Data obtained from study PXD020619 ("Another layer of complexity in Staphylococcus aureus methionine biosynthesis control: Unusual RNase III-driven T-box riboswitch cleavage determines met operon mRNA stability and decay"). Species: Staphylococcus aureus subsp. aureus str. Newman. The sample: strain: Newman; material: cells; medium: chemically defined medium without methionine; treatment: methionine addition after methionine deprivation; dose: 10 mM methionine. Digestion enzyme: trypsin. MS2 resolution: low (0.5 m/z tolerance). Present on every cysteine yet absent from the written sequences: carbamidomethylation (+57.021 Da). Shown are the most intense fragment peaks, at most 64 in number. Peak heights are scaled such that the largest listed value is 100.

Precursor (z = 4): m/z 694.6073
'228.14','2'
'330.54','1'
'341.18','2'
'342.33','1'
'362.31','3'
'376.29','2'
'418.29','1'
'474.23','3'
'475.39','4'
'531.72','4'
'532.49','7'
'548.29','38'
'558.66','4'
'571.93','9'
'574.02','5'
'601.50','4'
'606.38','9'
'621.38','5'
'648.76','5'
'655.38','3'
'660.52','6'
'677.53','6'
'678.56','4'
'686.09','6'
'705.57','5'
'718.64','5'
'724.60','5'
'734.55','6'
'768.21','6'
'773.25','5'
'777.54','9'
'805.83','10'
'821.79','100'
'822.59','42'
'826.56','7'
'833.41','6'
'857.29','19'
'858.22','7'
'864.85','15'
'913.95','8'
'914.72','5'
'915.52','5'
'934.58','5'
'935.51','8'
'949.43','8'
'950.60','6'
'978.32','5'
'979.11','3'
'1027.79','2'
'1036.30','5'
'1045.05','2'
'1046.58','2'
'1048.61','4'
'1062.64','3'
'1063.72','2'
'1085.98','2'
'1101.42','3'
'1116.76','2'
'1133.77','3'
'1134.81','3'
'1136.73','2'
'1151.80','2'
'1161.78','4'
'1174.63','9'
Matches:
* IDKHGFISFTPVGGWWNQVMLSQK 0.90
Modified residues: none
Theoretical neutral mass: 2774.4003 Da
Error: -0.1 ppm
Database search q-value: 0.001
Protein: Glutamyl-aminopeptidase (NWMN_2354, A0A0H3KEZ7)
Residues: 76-99
Assigned peaks:
'228.14','2' (?)
'330.54','1' (?)
'341.18','2' (?)
'342.33','1' (?)
'362.31','3' (y3)
'376.29','2' (?)
'418.29','1' (?)
'474.23','3' (?)
'475.39','4' (y4)
'531.72','4' (?)
'532.49','7' (?)
'548.29','38' (b15^3)
'558.66','4' (?)
'571.93','9' (?)
'574.02','5' (?)
'601.50','4' (?)
'606.38','9' (y5)
'621.38','5' (?)
'648.76','5' (?)
'655.38','3' (?)
'660.52','6' (?)
'677.53','6' (?)
'678.56','4' (?)
'686.09','6' (?)
'705.57','5' (y6)
'718.64','5' (?)
'724.60','5' (?)
'734.55','6' (?)
'768.21','6' (?)
'773.25','5' (?)
'777.54','9' (?)
'805.83','10' (b21^3)
'821.79','100' (b15^2)
'822.59','42' (?)
'826.56','7' (?)
'833.41','6' (y7)
'857.29','19' (y15-H2O^2 or y15-NH3^2)
'858.22','7' (?)
'864.85','15' (?)
'913.95','8' (?)
'914.72','5' (?)
'915.52','5' (?)
'934.58','5' (?)
'935.51','8' (?)
'949.43','8' (?)
'950.60','6' (?)
'978.32','5' (?)
'979.11','3' (?)
'1027.79','2' (?)
'1036.30','5' (?)
'1045.05','2' (?)
'1046.58','2' (?)
'1048.61','4' (?)
'1062.64','3' (?)
'1063.72','2' (?)
'1085.98','2' (?)
'1101.42','3' (?)
'1116.76','2' (?)
'1133.77','3' (?)
'1134.81','3' (?)
'1136.73','2' (?)
'1151.80','2' (?)
'1161.78','4' (?)
'1174.63','9' (?)